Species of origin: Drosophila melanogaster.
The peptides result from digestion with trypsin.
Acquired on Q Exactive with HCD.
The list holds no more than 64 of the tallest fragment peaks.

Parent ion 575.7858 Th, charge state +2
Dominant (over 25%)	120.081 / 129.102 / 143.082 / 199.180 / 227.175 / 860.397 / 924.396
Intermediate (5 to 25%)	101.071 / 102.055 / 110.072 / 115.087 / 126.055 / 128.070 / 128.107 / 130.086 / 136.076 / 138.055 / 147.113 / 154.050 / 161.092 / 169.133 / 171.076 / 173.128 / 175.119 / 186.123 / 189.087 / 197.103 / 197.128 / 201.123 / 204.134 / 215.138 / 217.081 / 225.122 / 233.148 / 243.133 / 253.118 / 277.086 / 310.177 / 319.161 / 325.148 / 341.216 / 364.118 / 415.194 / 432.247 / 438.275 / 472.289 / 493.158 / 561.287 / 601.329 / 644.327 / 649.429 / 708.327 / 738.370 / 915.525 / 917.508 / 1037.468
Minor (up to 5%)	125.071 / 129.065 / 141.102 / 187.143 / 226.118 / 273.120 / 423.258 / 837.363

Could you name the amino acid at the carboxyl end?
K = lysine.

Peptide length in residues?
The peptide has 10 residues.

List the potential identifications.
LLSEM(ox)EIDGK
Reliability: 99%

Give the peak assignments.
Imm-E (102.055), y1-H2O (129.102), y1-NH3 (130.086), y1 (147.113), y2-H2O (186.123), a2 (199.180), y2 (204.134), b2 (227.175), y3 (319.161), int SEM(ox) (364.118), y4 (432.247), int SEM(ox)E (493.158), y5 (561.287), y6-CH4SO (644.327), y6 (708.327), y7 (837.363), y8-CH4SO (860.397), y8 (924.396)

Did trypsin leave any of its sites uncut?
Missed cleavages: none.

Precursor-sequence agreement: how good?
Referenced to the computed m/z of 575.7866, the error is -1.5 ppm.

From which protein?
BcDNA.LD23634 (BcDNA.LD23634, Q9V3Y5), residues 113 to 122.